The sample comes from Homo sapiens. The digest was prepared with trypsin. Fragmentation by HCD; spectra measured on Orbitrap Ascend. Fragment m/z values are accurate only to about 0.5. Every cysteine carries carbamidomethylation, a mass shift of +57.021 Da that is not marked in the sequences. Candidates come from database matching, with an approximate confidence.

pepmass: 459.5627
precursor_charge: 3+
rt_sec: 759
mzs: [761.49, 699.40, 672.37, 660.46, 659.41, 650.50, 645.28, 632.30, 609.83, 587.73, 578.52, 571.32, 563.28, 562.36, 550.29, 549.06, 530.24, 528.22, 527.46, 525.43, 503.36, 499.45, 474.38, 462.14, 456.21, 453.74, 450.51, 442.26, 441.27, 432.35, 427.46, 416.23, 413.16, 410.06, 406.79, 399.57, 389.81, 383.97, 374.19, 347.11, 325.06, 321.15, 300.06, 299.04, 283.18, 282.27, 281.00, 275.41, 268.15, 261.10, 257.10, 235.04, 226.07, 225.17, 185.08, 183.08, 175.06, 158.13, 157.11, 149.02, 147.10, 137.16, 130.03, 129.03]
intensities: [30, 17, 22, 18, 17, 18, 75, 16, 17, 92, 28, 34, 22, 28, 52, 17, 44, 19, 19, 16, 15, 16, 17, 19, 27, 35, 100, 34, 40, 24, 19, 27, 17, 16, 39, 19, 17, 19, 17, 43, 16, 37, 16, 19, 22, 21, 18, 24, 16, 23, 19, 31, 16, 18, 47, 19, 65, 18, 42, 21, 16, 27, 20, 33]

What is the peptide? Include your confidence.
SDDNR[Label:13C(6)15N(4)]ESLEK[Label:13C(6)15N(2)]R[Label:13C(6)15N(4)]
Conf.: 99%

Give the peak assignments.
ion	m/z
y3	450.51
y9 2+	587.73
y10 2+	645.28
a2	175.06
y1	185.08
y8 2+	530.24
y2	321.15
p-H2O 3+	453.74
b4 or y3-H2O	432.35
y5	650.50

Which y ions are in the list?
y1, y2, y3, y5, y8, y9 and y10.

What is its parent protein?
UMP-CMP kinase (CMPK1, P30085), residues 141 to 151.